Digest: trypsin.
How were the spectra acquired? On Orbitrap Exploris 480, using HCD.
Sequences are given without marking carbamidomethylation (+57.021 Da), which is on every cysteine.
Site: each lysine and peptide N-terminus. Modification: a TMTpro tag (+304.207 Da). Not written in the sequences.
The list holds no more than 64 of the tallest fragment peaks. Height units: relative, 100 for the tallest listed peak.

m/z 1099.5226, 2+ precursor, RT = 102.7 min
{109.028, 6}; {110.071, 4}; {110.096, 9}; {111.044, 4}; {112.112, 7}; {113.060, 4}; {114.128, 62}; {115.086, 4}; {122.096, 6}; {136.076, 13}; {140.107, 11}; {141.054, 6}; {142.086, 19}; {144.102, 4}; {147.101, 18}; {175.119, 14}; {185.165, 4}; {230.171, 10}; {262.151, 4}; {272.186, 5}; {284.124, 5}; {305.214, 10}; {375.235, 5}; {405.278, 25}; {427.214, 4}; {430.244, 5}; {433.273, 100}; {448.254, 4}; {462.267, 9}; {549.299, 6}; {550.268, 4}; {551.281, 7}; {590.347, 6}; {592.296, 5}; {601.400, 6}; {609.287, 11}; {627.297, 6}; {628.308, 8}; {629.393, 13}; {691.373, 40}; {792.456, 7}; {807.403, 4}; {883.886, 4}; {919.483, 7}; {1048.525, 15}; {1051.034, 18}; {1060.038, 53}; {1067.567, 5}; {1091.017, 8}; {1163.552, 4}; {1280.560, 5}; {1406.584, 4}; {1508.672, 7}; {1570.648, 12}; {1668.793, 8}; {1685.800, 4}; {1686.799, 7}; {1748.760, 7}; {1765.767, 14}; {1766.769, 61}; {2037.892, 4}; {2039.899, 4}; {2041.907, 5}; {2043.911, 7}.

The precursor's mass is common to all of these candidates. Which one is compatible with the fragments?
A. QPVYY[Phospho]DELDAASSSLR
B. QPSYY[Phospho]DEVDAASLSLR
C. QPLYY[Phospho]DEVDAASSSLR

It is A, QPVYY[Phospho]DELDAASSSLR.

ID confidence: 0.98
Assignments: 175.12: y1 | 375.24: y3 | 462.27: y4 | 549.30: y5 | 691.37: y7 | 919.48: y9 | 1048.53: y10 | 1163.55: y11 | 1406.58: y12 | 1765.77: y15 | 433.27: b1 | 629.39: b3 | 792.46: b4 | 405.28: a1 | 601.40: a3 | 136.08: immonium Y | 305.21: tag ion